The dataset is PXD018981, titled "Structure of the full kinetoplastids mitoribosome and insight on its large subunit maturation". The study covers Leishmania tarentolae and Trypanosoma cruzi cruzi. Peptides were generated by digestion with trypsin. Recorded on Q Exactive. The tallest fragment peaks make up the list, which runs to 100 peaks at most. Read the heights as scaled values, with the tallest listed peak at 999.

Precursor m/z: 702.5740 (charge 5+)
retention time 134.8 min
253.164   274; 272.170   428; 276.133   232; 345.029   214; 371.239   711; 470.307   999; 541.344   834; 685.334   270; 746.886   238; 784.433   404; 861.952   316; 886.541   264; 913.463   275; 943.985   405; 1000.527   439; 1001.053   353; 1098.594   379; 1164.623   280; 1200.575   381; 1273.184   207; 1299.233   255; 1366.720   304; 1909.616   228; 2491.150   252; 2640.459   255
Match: LRPPNVSSLAEMAKGTSFLPVIDTAENEAVVPR
P(correct): 0.90
Error: -1.7 ppm; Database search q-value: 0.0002; From protein: Transketolase-like pyrimidine-binding domain-containing protein (ECC02_003655, A0A7J6YAD1); Residues: 844-876; Organism: Trypanosoma cruzi
Identified fragments:
253.164: b2-NH3
272.170: y2
371.239: y3
470.307: y4
541.344: y5
746.886: y14-NH3²⁺
784.433: y7
861.952: b17-NH3²⁺
913.463: y8
943.985: b18²⁺
1000.527: b19²⁺
1098.594: b21²⁺
1164.623: b11
1200.575: y11
1366.720: b13